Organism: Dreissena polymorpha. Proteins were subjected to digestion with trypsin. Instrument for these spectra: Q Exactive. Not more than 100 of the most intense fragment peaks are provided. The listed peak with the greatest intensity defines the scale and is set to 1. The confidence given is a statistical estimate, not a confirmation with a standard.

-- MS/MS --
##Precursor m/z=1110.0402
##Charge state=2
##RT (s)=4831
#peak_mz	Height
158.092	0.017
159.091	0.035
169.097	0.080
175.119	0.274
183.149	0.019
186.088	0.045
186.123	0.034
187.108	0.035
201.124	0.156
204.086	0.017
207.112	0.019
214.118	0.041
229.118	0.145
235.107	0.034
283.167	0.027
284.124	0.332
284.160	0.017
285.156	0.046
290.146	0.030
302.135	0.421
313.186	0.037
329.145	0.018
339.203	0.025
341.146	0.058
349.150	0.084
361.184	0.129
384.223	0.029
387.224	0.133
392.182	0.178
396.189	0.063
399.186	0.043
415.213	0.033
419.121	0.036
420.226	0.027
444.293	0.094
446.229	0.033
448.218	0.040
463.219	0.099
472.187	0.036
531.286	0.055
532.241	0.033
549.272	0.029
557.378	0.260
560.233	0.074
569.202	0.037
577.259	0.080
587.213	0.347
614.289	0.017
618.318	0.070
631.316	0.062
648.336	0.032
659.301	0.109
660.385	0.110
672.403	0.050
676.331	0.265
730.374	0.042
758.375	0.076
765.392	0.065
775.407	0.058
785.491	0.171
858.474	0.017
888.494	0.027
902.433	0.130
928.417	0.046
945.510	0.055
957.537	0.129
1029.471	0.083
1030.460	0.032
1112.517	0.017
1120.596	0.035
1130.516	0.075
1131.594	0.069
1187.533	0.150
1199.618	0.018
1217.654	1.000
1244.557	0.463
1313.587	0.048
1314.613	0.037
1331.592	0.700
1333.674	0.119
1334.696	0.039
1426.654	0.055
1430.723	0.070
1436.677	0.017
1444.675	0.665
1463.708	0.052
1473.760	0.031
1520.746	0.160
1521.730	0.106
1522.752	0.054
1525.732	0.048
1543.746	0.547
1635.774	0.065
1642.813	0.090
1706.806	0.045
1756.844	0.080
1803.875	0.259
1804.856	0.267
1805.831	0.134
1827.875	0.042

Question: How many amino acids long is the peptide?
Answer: Residue count: 21.

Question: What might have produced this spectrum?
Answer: DLYANVVLSGGTTM[Dioxidation]FSGIADR
P(correct): 0.90

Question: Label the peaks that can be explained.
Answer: 1331.592 y13, 1444.675 y14, 1543.746 y15, 1244.557 y12, 175.119 y1, 676.331 b6, 392.182 b3, 201.124 a2, 1187.533 y11, 229.118 b2, 361.184 y3, 659.301 b6-NH3, 463.219 b4, 1642.813 y16, 349.150 int. YAN, 1029.471 y9, 577.259 b5, 1756.844 y17, 758.375 b7-NH3, 1130.516 y10, 560.233 b5-NH3, 618.318 y6, 765.392 y7, 775.407 b7, 531.286 y5, 1426.654 y14-H2O, 1525.732 y15-H2O, 1313.587 y13-H2O, 928.417 y8, 285.156 int. ANV, 186.088 int. AN, 1827.875 y18, 214.118 int. NV, 448.218 int. YANV, 313.186 int. NVV, 186.123 int. NV-CO, 235.107 int. YA, 648.336 a6, 290.146 y2, 384.223 int. ANVV, 888.494 b8, 207.112 int. YA-CO, 1436.677 b14-H2O, 158.092 y1-NH3, 1112.517 y10-H2O